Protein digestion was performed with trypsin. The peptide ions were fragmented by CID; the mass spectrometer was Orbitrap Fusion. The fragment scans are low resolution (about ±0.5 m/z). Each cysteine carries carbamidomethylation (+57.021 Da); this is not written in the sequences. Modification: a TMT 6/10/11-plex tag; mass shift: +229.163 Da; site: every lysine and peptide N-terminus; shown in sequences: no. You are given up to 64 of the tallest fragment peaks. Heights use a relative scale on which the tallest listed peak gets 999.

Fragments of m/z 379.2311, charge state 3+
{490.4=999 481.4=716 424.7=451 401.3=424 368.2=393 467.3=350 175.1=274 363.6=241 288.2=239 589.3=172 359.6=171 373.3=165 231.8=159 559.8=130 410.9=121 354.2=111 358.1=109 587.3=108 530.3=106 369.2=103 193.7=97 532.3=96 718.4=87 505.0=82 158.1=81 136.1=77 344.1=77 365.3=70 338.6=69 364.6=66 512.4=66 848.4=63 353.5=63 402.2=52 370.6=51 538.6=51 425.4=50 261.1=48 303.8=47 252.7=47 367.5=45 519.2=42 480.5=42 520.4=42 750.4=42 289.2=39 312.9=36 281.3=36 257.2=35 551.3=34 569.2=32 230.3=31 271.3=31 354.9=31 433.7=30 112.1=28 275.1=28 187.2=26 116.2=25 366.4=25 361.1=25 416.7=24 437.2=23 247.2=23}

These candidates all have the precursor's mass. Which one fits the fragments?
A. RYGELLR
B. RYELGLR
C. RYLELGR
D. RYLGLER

A
Ion matches (b and y): 13 for A, 9 for B, 8 for C and 8 for D.

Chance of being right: 99%
Ions assigned:
481.4  b(6)^2
424.7  b(5)^2
401.3  y(3)
368.2  b(4)^2
175.1  y(1)
288.2  y(2)
589.3  b(3)-NH3
373.3  p-H2O^3
587.3  y(5)
530.3  y(4)
193.7  b(1)^2
532.3  b(2)-NH3
718.4  b(4)-NH3
158.1  y(1)-NH3
136.1  Y immonium
512.4  y(4)-H2O
848.4  b(5)
402.2  y(3)+i
750.4  y(6)